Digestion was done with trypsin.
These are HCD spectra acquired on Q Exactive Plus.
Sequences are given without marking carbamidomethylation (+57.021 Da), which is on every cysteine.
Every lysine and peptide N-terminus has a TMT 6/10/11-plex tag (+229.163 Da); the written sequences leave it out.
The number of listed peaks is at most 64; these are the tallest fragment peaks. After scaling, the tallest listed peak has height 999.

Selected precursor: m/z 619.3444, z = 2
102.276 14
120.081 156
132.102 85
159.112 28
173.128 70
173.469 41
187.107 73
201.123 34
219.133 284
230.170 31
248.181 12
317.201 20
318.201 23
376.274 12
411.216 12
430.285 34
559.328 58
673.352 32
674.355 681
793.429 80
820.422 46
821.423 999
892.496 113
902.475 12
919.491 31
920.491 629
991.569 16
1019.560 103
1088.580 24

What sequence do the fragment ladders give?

The uncharged mass of the precursor at m/z 619.3444 (2+) is 1236.674 Da.

Reading the y ions from the C-terminus, with water plus a proton (19.018) as the start:
y1 132.102: +113.084 = L/I
y2 219.133: +87.031 = S
y3 318.201: +99.068 = V
Intact peptide (MH+) less the final y ion: 919.48 = a stretch of undetermined residues

b series, N-terminal end first, starting from the mass of a proton (1.007):
b1 317.201: +316.194 = S with the terminal +229.16
b2 430.285: +113.084 = L/I
b3 559.328: +129.043 = E
b4 674.355: +115.027 = D
b5 821.423: +147.068 = F
b6 920.491: +99.068 = V
b7 1019.560: +99.069 = V
MH+ - H2O - last b ion: 200.11 = a gap that fits L/I + S, or T + V (order open)

With a calculated mass of 1236.680 Da, SLEDFVVSL is the matched peptide. The steps do not tell L from I, so the letters chosen there are not shown by the ladders.

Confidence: 99%
Interpreted peaks: 120.08 imm F; 132.10 y1; 159.11 int(VS-CO); 187.11 int(VS); 201.12 y2-H2O; 219.13 y2; 230.17 intact tag; 317.20 b1; 318.20 y3; 430.29 b2; 559.33 b3; 674.36 b4; 793.43 a5; 821.42 b5; 892.50 a6; 902.48 b6-H2O; 920.49 b6; 991.57 a7; 1019.56 b7; 1088.58 b8-H2O